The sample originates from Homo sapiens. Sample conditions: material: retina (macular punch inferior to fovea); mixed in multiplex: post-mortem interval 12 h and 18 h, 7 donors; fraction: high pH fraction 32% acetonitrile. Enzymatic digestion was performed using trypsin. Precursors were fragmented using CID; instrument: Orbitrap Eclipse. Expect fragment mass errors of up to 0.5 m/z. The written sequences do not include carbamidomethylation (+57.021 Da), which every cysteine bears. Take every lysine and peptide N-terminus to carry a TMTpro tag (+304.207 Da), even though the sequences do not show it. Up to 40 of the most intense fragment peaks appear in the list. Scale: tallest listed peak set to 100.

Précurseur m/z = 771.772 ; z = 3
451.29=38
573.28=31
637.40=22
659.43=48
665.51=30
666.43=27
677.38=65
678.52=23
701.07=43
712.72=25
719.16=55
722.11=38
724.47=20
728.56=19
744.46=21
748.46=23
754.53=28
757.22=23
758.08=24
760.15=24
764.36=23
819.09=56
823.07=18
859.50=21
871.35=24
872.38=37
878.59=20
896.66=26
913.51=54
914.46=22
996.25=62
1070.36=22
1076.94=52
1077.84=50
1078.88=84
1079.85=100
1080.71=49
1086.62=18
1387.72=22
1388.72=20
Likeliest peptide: FNLSFPPSEIISPEK
Est. probability: 0.90
PTMs: only the fixed ones | Molecular formula: C96[13C]14H171N19[15N]4O30 | Bond coverage: 5 of 14 | From protein: Regulator of nonsense transcripts 2 (UPF2, Q9HAU5)
Marked peaks:
  451.29 y1
  677.38 y3
  764.36 y4
  701.07 y10^2
  913.51 b5
  719.16 b10^2
  819.09 b12^2
  859.50 y5-H2O
  748.46 b4-H2O
  678.52 y3 M+1
  914.46 b5 M+1